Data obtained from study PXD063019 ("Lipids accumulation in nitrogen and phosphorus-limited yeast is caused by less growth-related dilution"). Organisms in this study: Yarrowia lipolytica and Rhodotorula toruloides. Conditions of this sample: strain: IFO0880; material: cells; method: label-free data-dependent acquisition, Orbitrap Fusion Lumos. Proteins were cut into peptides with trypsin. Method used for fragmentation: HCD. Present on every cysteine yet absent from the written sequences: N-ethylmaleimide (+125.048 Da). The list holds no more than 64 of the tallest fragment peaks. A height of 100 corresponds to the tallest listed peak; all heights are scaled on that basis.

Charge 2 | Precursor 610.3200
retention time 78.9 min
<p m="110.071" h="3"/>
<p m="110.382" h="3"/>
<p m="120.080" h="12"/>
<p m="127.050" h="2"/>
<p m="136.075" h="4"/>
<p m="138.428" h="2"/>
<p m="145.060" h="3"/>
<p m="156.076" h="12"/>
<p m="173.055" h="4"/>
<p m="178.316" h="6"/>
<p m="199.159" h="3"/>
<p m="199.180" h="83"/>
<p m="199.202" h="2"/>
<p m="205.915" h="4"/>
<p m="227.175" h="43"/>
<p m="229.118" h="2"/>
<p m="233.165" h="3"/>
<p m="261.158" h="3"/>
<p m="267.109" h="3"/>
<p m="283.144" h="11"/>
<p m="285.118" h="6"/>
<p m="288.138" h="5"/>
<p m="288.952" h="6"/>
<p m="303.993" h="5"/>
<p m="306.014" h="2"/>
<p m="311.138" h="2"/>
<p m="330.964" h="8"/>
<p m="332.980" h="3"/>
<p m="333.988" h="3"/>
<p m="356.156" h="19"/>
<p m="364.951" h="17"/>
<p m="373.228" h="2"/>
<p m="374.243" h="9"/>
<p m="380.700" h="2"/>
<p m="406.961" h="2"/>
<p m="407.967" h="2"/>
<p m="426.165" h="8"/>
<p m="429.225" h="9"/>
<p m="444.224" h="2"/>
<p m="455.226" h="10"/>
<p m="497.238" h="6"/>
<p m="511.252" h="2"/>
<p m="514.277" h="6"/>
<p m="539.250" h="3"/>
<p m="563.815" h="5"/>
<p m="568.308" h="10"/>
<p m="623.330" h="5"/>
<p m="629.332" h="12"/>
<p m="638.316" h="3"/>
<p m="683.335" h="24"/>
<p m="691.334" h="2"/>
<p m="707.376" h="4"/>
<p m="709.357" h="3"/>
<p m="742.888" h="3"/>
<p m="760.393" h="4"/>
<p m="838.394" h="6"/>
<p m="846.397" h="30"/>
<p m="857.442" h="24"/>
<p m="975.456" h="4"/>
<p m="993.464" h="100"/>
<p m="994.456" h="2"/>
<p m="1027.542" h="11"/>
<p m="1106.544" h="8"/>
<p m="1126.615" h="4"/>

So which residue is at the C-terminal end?
Histidine, i.e. H.

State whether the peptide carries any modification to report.
No reportable modification.

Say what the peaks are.
  993.46 y8+
  199.18 a2+
  227.18 b2+
  846.40 y7+
  683.34 y6+
  356.16 y3+
  120.08 Imm-F
  156.08 y1+
  283.14 FY-CO internal
  455.23 y4+
  568.31 y5+
  374.24 b3+
  1106.54 y9+
  426.17 FYD internal
  285.12 y2+
  497.24 y8++
  136.08 Imm-Y
  975.46 y8-H2O+
  110.07 Imm-H
  267.11 y2-H2O+
  539.25 IFYD internal
  233.17 IF-CO internal
  261.16 IF internal
  311.14 FY internal
  229.12 DL internal

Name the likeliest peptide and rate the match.
IIFYDLVAEH (99%)

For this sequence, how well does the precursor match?
Error in ppm: -2.5 (calculated m/z 610.3215).

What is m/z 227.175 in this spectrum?
The m/z 227.175 peak is b2+, meaning the first 2 residues (II), charge 1+.

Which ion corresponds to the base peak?
m/z 993.464 is assigned as y8+, that is, the last 8 residues (FYDLVAEH), charge 1+.

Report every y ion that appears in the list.
y1, y2, y3, y4, y5, y6, y7, y8 and y9.